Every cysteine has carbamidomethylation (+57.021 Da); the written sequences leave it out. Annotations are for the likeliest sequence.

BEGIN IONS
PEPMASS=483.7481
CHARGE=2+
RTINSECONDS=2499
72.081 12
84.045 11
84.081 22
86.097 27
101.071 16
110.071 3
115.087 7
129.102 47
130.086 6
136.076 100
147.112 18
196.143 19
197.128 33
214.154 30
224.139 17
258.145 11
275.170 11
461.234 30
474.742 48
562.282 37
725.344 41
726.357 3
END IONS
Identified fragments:
| m/z | ion |
|---|---|
| 84.045 | E-H2O immonium |
| 84.081 | K-NH3 immonium |
| 86.097 | L/I immonium |
| 101.071 | a1+ |
| 129.102 | y1-H2O+ |
| 130.086 | y1-NH3+ |
| 136.076 | Y immonium |
| 147.112 | y1+ |
| 214.154 | a2+ |
| 224.139 | b2-H2O+ |
| 258.145 | y2-NH3+ |
| 275.170 | y2+ |
| 461.234 | y4+ |
| 474.742 | parent-H2O++ |
| 562.282 | y5+ |
| 725.344 | y6+ |
Putative peptide: QLYTGEQK
Reliability: confident, 99%
PTMs: none; Formula: C42H67N11O15; Calculated mass: 965.4818 Da; Explained intensity: 86%; Bonds covered: 5 of 7; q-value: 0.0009; Source protein: Citrate synthase (gltA, Q88FA4); Residues: 412-419; Order taken from the database: Q1-L2, G5-E6

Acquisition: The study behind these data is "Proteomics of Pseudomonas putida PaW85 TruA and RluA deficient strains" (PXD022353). Sample from Pseudomonas putida KT2440. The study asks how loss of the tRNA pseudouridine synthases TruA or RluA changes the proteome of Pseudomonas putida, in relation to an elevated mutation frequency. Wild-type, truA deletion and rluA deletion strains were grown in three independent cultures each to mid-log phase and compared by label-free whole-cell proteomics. Conditions of this sample: strain: PaW85 (KT2440 isogenic); material: whole cells; genotype: wild type; medium: M9 glucose + casamino acids; time: mid-log phase. Proteolytic enzyme: trypsin. The instrument in this experiment was LTQ Orbitrap XL.